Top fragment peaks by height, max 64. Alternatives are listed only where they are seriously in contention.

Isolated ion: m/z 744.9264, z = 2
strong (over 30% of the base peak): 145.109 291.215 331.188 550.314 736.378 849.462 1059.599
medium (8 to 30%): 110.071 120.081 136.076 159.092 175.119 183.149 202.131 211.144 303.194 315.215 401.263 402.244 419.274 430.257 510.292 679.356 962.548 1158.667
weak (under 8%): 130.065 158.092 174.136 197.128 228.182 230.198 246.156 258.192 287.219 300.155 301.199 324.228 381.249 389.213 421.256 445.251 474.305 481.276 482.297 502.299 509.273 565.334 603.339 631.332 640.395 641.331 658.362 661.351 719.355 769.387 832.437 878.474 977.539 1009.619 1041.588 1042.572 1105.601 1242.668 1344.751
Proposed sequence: (itraq4)-WVPILGEMQK(itraq4) (99%)
Elemental formula: C64[13C]6H113N15[15N]2O16S | Calculated mass: 1487.8414 Da | Precursor error: -2.1 ppm | Bonds covered: 9 of 9 | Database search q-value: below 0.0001 | Species: Mus musculus
Annotated peaks:
| m/z | ion |
|---|---|
| 145.109 | tag ion |
| 159.092 | imm. W |
| 183.149 | int(PI-CO) |
| 197.128 | int(VP) |
| 211.144 | int(PI) |
| 291.215 | y1+ |
| 300.155 | int(LGE) |
| 303.194 | a1+ |
| 324.228 | int(PIL) |
| 331.188 | b1+ |
| 381.249 | int(PILG) |
| 401.263 | y2-H2O+ |
| 402.244 | y2-NH3+ |
| 419.274 | y2+ |
| 430.257 | b2+ |
| 510.292 | int(PILGE) |
| 550.314 | y3+ |
| 640.395 | b4+ |
| 641.331 | int(PILGEM) |
| 661.351 | y4-H2O+ |
| 679.356 | y4+ |
| 719.355 | y5-NH3+ |
| 736.378 | y5+ |
| 832.437 | y6-NH3+ |
| 849.462 | y6+ |
| 962.548 | y7+ |
| 1041.588 | y8-H2O+ |
| 1042.572 | y8-NH3+ |
| 1059.599 | y8+ |
| 1158.667 | y9+ |

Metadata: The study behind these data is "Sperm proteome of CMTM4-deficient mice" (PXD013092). The specimen is from Mus musculus. Conditions of this sample: material: sperm; itraq mix: Cmtm4 knockout and wild type. Enzyme used for proteolysis: trypsin. Acquisition instrument: Q Exactive.